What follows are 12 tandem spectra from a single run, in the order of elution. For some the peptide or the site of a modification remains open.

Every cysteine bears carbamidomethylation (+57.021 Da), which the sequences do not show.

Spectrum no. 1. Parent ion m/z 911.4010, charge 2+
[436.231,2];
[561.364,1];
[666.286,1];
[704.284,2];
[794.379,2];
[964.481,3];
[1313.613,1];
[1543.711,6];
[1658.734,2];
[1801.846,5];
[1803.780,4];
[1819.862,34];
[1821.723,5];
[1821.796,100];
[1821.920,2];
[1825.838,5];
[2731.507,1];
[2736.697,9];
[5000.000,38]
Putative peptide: YDTYGEEGLKDDFNR
ID confidence: 0.90
Theoretical neutral mass: 1820.7853 Da; Precursor mass error: +1.2 ppm; Backbone bonds with an ion: 6 of 14
Assigned peaks:
ion	m/z
parent	1821.796
y13	1543.711
y8	964.481
y6	794.379
y14	1658.734
y3	436.231
y5	666.286

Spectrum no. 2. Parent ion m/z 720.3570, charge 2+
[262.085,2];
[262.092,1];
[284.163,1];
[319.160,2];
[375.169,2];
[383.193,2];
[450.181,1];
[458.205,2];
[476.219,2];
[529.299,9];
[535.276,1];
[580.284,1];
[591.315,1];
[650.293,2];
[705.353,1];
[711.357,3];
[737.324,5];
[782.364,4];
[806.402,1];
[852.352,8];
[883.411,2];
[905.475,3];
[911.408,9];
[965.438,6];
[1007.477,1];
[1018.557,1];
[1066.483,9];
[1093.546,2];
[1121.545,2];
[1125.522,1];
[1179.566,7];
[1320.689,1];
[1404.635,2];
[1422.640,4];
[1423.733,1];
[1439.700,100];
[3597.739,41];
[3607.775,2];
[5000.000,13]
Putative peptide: FREFMAEPIGDK
ID confidence: 0.45
Alternatives: FREFMAEPLGDK, probability 0.45
Leucine and isoleucine cannot be told apart here.
Assigned peaks (first sequence):
ion	m/z
parent	1439.700
b7	911.408
y5	529.299
b6	782.364
a7	883.411
b9	1121.545
a9	1093.546
y3	319.160
y9	1007.477
b4	580.284

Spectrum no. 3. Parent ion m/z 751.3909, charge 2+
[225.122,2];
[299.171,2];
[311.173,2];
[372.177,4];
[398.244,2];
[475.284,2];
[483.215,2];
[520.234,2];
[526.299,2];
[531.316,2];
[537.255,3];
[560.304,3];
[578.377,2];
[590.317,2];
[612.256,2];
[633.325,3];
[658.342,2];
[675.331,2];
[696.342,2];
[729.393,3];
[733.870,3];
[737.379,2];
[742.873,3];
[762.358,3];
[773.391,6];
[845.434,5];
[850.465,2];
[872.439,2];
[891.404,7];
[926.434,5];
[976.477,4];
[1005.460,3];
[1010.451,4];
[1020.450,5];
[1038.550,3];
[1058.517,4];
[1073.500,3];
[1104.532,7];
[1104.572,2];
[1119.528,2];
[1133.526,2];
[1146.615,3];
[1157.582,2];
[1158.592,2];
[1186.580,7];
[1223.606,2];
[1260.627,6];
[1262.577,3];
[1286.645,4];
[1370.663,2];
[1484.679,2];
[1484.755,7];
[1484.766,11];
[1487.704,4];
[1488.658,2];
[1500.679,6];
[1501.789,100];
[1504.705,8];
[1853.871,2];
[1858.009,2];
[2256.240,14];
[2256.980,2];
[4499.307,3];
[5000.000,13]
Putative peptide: LQGVQMAVDANLDK
ID confidence: 0.99
Theoretical neutral mass: 1500.7606 Da; Precursor mass error: +4.4 ppm; Backbone bonds with an ion: 7 of 13
Assigned peaks:
ion	m/z
y10	1104.532
y11-NH3	1186.580
y12	1260.627
y8	845.434
y9	976.477
parent-NH3 2+	742.873
y5	560.304
b3	299.171
y6	675.331
b5	526.299
y13-H2O	1370.663
b4	398.244
b12-NH3	1223.606
b2-NH3	225.122

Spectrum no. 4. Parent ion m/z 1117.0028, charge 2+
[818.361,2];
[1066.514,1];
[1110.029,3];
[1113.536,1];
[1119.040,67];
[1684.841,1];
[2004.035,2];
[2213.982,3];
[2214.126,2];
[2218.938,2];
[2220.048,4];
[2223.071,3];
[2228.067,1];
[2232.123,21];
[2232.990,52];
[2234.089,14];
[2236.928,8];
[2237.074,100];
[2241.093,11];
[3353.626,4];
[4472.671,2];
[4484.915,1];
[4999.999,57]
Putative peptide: LKGTWEYVDGEHFDDYMK
ID confidence: 0.60
Assigned peaks:
ion	m/z
parent	2232.990

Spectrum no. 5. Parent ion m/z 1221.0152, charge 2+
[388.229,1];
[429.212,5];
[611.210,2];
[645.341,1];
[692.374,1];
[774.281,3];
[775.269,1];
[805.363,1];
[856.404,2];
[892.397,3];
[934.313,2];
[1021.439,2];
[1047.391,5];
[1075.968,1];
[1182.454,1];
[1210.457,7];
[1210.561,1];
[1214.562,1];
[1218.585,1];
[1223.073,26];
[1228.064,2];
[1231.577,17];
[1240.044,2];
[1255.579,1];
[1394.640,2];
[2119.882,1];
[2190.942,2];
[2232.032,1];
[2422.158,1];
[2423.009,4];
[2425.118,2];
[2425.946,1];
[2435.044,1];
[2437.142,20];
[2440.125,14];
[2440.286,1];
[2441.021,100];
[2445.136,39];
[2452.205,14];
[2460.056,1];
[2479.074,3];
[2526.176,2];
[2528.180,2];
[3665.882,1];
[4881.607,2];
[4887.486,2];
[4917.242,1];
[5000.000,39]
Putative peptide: YSACEYCLYPLESCEQNVR
ID confidence: 0.90
Theoretical neutral mass: 2440.0134 Da; Precursor mass error: +1.0 ppm; Backbone bonds with an ion: 12 of 18
Assigned peaks:
ion	m/z
parent	2441.021
y10	1231.577
b9	1210.457
b8	1047.391
y7	892.397
b6	774.281
y11	1394.640
y17	2190.942
b7	934.313
y8	1021.439
b5	611.210
y6	805.363
y10-NH3	1214.562
y16	2119.882
y5	645.341
y3	388.229

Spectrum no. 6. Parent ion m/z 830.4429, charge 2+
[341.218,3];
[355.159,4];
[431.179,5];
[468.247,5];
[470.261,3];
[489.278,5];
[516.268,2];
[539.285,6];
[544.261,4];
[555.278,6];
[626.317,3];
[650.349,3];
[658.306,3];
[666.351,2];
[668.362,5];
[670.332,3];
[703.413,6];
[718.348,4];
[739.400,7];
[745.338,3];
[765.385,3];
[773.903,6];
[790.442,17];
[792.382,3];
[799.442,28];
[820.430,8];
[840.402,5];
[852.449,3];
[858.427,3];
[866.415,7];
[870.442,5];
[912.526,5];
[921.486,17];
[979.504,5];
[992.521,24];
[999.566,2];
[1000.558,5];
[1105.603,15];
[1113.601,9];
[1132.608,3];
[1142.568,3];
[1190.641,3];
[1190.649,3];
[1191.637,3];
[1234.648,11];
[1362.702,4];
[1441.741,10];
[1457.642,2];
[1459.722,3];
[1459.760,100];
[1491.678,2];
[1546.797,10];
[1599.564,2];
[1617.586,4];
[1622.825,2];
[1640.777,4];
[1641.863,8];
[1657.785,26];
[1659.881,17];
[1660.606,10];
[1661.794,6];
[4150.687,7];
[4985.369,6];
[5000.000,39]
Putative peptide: LSPQELAMSSNTIIR
ID confidence: 0.99
Theoretical neutral mass: 1658.8662 Da; Precursor mass error: +3.1 ppm; Backbone bonds with an ion: 9 of 14
Assigned peaks:
ion	m/z
y13	1459.760
y9	992.521
y7	790.442
parent	1659.881
y8	921.486
y10	1105.603
y11	1234.648
y14	1546.797
y13-H2O	1441.741
b7	739.400
b5	555.278
y6	703.413
internal PQELA	539.285
y14 2+	773.903
b8	870.442
internal PQEL	468.247
b6	668.362
y12	1362.702
internal PQE	355.159
y14-NH3 2+	765.385
b6-H2O	650.349

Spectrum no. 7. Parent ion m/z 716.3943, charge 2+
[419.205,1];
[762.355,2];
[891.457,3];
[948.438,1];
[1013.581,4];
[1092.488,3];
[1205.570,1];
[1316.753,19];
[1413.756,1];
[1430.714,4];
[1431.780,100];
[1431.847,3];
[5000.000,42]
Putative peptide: DFRPTMLSIVPR
ID confidence: 0.60
Assigned peaks:
ion	m/z
parent	1431.780
y11	1316.753
y9	1013.581
b3	419.205
Likely interfering peptide: NLIGSWSAAGDWR (2+), giving y7 762.355, y8 948.438, y10 1092.488, y11 1205.570

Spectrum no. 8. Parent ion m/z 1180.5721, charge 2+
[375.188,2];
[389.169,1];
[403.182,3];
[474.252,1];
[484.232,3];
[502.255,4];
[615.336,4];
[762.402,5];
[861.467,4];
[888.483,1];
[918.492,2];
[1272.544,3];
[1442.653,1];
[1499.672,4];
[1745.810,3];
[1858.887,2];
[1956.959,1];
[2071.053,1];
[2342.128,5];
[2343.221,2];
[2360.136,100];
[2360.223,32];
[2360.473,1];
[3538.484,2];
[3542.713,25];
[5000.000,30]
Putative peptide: SSDIVIFLGGIDQSVESEGHDR
ID confidence: 0.90
Theoretical neutral mass: 2359.1292 Da; Precursor mass error: +0.2 ppm; Backbone bonds with an ion: 6 of 21
Assigned peaks:
ion	m/z
parent	2360.136
b7	762.402
b5	502.255
b6	615.336
y4	484.232
y16	1745.810
b4	403.182
a4	375.188
y17	1858.887
y19	2071.053

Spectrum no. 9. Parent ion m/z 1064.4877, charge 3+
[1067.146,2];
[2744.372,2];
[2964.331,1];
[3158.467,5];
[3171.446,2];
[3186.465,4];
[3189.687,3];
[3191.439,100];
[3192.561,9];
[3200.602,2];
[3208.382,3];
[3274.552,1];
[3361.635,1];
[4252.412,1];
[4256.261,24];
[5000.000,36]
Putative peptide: LDTGELIHEYPPFDDSVHQVCWSFDGK
ID confidence: 0.50
Assigned peaks:
ion	m/z
parent	3191.439

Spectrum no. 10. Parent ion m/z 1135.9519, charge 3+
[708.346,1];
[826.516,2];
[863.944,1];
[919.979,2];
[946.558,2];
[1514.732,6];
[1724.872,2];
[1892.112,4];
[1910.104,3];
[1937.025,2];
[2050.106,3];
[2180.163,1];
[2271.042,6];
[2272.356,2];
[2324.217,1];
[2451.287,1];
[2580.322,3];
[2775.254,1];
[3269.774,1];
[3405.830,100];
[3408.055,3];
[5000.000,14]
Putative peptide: HNAELSQHVVDAGGVPLLVLCLQEPEIALKR
ID confidence: 0.60
Assigned peaks:
ion	m/z
parent	3405.830
b15	1514.732
y16	1892.112
b24	2580.322
b20	2050.106
b19	1937.025
y7	826.516
b17	1724.872
y16 2+	946.558
b14 2+	708.346
b23	2451.287

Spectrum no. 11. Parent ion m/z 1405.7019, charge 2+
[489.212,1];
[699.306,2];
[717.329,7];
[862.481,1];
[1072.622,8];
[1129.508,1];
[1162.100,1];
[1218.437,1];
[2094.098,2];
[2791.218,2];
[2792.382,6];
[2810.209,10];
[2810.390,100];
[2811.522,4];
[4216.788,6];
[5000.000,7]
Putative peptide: QCSILDPEWNNPQGVPIEAIIFGGR
ID confidence: 0.60
Assigned peaks:
ion	m/z
y10	1072.622
b6	717.329
y19	2094.098
b4	489.212
b9	1129.508
y8	862.481

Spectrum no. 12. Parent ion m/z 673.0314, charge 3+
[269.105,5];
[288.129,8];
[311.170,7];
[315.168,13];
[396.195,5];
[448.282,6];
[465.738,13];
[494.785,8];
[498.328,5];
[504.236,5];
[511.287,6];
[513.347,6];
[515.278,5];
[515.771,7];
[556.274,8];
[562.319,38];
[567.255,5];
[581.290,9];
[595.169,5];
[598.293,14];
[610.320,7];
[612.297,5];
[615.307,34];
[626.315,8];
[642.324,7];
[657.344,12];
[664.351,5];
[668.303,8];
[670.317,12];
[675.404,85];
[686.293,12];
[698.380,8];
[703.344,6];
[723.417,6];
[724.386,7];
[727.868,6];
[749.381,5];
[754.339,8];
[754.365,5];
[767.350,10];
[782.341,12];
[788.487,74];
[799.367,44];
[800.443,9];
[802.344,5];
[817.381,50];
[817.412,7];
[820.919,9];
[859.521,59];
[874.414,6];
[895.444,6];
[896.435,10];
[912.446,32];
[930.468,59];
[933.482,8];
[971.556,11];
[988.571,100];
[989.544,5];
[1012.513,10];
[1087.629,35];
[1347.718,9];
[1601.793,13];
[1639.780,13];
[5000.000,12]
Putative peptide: INTWTSNIVEAILNSLTK
ID confidence: 0.90
Theoretical neutral mass: 2016.0892 Da; Precursor mass error: -8.3 ppm; Backbone bonds with an ion: 9 of 17
Assigned peaks:
ion	m/z
y9	988.571
y6	675.404
y7	788.487
y8	859.521
b8	930.468
b7	817.381
b7-H2O	799.367
y5	562.319
y10	1087.629
b8-H2O	912.446
b5-H2O	598.293
internal SNI	315.168
y9-NH3	971.556
b9-NH3	1012.513
y9 2+	494.785
b3-H2O	311.170
y4	448.282
b6	703.344

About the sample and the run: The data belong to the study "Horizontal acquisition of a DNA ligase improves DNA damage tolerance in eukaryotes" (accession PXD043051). Species of origin: Adineta vaga. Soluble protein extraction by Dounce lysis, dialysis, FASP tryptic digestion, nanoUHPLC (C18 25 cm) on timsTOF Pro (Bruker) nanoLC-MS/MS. Digest: trypsin. Data acquired on timsTOF Pro.